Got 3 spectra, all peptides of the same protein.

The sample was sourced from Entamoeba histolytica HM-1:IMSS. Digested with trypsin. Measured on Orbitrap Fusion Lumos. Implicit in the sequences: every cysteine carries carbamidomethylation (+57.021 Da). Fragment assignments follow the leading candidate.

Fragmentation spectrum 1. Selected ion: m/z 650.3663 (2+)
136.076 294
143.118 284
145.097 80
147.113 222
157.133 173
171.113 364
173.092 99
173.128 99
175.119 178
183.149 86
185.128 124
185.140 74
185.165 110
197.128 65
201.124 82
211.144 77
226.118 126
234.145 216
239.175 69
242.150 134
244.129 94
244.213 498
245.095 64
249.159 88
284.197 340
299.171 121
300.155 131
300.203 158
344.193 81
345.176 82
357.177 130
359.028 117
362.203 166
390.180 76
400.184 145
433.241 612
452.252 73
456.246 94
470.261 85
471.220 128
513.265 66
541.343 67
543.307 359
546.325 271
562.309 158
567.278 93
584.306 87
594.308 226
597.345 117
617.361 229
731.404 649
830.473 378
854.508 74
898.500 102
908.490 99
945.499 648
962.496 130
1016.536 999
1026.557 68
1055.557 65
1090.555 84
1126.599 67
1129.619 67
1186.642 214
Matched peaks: 143.118: a2, 147.113: y1, 157.133: internal IA-CO, 171.113: b2, 185.128: internal IA, 234.145: y2, 242.150: internal GIA, 284.197: b3, 299.171: internal NAI, 300.155: internal IAD, 344.193: y3-H2O, 345.176: y3-NH3, 357.177: internal GIAD, 362.203: y3, 400.184: internal ADVN, 433.241: y4, 452.252: b5-H2O, 470.261: b5, 546.325: y5, 617.361: y6, 731.404: y7, 830.473: y8, 945.499: y9, 1016.536: y10, 1129.619: y11, 1186.642: y12
Leading candidate: LGIADVNAIAQSK
Assignment confidence: secure

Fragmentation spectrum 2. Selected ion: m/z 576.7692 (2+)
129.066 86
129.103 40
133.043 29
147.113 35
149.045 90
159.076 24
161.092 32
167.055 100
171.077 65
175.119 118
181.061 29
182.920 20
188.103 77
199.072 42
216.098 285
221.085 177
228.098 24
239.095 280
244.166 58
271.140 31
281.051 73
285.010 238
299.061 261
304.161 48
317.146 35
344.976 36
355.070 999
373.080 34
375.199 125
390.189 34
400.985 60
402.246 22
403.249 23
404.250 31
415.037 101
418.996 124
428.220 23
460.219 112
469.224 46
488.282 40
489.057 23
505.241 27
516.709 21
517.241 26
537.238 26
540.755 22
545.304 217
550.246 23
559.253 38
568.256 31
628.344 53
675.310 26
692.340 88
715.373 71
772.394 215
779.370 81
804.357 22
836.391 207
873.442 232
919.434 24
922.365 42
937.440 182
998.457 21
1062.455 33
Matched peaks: 175.119: y1, 188.103: a2, 199.072: b2-NH3, 216.098: b2, 304.161: y2, 317.146: b3, 375.199: y3, 390.189: y7++, 460.219: y9-H2O++, 469.224: y9++, 488.282: y4, 517.241: y10-H2O++, 545.304: y5, 568.256: precursor-NH3++, 628.344: y6-CH4SO, 675.310: y6-NH3, 692.340: y6, 715.373: y7-CH4SO, 772.394: y8-CH4SO, 779.370: y7, 836.391: y8, 873.442: y9-CH4SO, 919.434: y9-H2O, 937.440: y9
Leading candidate: TNTGSM(+15.99)GLAER
Assignment confidence: secure

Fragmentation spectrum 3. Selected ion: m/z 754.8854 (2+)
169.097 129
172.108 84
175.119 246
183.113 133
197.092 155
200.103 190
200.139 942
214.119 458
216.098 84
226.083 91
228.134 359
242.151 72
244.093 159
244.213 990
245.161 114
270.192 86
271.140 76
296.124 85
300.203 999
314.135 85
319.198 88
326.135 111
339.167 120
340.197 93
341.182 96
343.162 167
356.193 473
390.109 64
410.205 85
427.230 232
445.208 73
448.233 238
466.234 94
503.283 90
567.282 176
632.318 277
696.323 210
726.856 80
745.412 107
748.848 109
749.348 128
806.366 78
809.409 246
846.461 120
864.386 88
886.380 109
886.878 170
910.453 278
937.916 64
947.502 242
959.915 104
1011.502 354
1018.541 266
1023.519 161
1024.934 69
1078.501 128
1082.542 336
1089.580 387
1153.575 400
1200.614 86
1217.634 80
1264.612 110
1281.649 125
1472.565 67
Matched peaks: 200.139: a2, 228.134: b2, 271.140: internal QAA, 319.198: y3, 339.167: b3-NH3, 356.193: b3, 410.205: b4-NH3, 427.230: b4, 466.234: y4, 503.283: y5-CH4SO, 567.282: y5, 632.318: y12-H2O++, 696.323: y6, 745.412: y7-CH4SO, 809.409: y7, 846.461: y8-CH4SO, 910.453: y8, 947.502: y9-CH4SO, 1011.502: y9, 1018.541: y10-CH4SO, 1082.542: y10, 1089.580: y11-CH4SO, 1153.575: y11, 1217.634: y12-CH4SO, 1264.612: y12-NH3
Leading candidate: NLQAATTLETM(+15.99)TAK
Assignment confidence: secure

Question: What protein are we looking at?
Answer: LIM zinc finger domain containing protein (EHI_025450, C4M332).

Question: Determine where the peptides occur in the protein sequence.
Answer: NLQAATTLETMTAK (64-77), TNTGSMGLAER (130-140), LGIADVNAIAQSK (170-182).

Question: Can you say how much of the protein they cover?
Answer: 38 of 228 residues, which is 17%.